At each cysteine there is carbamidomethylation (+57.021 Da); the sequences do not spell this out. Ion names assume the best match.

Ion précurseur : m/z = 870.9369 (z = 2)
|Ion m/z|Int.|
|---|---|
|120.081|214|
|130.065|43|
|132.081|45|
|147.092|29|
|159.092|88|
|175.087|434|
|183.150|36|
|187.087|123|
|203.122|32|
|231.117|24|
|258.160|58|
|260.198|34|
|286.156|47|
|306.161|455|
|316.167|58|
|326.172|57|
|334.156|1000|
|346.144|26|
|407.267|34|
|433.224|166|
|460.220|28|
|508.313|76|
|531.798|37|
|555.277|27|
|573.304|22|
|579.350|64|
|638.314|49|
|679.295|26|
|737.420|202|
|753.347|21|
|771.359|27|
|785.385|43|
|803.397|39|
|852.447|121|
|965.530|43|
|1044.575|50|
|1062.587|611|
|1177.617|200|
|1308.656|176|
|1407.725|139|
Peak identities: 260.198 y2, 407.267 y3, 508.313 y4, 579.350 y5, 737.420 y7, 852.447 y8, 965.530 y9, 1062.587 y10, 531.798 y10^2, 1177.617 y11, 1308.656 y12, 1407.725 y13, 334.156 b2, 433.224 b3, 679.295 b5, 1044.575 y10-H2O, 306.161 a2, 203.122 int. VM-CO, 231.117 int. VM, 258.160 int. WV-CO, 286.156 int. WV, 326.172 int. DPI, 346.144 int. VMD, 555.277 int. PIDGTA, 120.081 imm. F, 159.092 imm. W
Rank 1: FWVMDPIDGTATFLK, probability 0.99
Monoisotopic mass: 1739.8593 Da
Explained intensity: 80%
Cleavages seen: 11 of 14
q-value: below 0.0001
Organism: Gibberella zeae
Observed mass: 1739.859 Da

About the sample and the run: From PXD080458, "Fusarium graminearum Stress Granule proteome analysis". Sampled organism(s): Fusarium graminearum. Recorded for this sample: extract: stress granule-enriched fraction. Protease used: trypsin. Data acquired on Q Exactive.